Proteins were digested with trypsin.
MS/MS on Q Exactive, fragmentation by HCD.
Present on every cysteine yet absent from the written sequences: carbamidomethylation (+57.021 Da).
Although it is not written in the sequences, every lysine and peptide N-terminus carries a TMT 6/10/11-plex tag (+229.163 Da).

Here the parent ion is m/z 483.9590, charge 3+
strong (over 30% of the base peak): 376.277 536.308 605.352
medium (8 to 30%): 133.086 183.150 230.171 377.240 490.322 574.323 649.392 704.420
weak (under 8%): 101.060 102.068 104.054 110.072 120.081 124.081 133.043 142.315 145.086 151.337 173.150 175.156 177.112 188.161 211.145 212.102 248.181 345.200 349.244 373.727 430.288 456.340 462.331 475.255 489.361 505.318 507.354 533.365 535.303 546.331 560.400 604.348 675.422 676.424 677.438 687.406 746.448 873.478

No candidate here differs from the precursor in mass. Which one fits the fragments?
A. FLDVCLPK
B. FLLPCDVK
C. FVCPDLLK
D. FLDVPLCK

D, peptide FLDVPLCK. Number of matched b and y ions: 7 for A, 3 for B, 3 for C and 9 for D.

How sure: almost certain, 99%
Peaks accounted for: immonium F 120.081 | immonium C(cam) 133.043 | int. PL-CO 183.150 | int. PL 211.145 | tag ion 230.171 | a1 349.244 | y4++ 373.727 | y1 376.277 | b1 377.240 | a2 462.331 | b2 490.322 | y2 536.308 | b3 605.352 | y3 649.392 | a4 676.424 | b4 704.420 | y4 746.448